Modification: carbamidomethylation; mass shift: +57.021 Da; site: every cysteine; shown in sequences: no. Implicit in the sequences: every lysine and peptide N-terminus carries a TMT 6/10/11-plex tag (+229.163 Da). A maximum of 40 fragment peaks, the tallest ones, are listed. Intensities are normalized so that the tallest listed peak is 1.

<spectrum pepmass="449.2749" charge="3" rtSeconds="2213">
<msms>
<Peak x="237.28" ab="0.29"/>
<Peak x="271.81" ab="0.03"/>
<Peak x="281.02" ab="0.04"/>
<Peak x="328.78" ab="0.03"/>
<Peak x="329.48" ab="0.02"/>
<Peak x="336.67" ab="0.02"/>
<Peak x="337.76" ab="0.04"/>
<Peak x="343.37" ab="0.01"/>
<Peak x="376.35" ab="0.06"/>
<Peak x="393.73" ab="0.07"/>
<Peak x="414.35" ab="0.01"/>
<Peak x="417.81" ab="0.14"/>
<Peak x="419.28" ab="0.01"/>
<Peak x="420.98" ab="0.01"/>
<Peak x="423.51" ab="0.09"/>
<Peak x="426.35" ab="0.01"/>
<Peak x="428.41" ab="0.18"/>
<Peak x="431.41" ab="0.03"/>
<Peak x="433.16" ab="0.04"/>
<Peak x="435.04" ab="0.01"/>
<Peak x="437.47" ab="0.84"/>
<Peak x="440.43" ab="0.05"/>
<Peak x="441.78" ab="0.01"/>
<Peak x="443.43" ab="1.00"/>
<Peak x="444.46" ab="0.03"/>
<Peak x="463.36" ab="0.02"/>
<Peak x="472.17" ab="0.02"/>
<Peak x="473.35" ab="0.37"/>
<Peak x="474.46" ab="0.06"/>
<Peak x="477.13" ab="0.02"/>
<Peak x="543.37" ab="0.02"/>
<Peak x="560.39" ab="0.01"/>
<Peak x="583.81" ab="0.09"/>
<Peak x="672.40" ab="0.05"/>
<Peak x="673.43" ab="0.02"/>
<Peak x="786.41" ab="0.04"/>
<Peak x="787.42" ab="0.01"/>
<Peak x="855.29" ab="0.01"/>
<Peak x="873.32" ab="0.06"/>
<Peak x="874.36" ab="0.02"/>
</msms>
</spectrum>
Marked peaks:
376.35  y1
473.35  y2
237.28  y2^2+
337.76  y4^2+
672.40  b4
786.41  b5
437.47  b6^2+
428.41  b6-H2O^2+
443.43  precursor-H2O^3+
474.46  y2 13C
673.43  b4 13C
787.42  b5 13C
Rank 1: LTVENSPK
Match confidence: good
Next best: none
Mass error: +0.7 ppm
Intensity explained: 76%
Backbone bonds with an ion: 4 of 7
Observed mass: 1344.803 Da
Order not shown by the fragments: L1-E4

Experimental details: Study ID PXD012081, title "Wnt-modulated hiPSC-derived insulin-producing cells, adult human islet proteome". The biological material was derived from Homo sapiens. Conditions of this sample: run type: fraction series; material: hiPSC-derived pancreatic endocrine cells and adult pancreatic islets (mixed in TMT pool); extract: basic pH reversed-phase peptide fraction. Enzyme used for proteolysis: trypsin. Mass spectrometer: Orbitrap Fusion. Fragmentation method: CID. Low-resolution MS/MS; allow 0.5 m/z on fragment masses.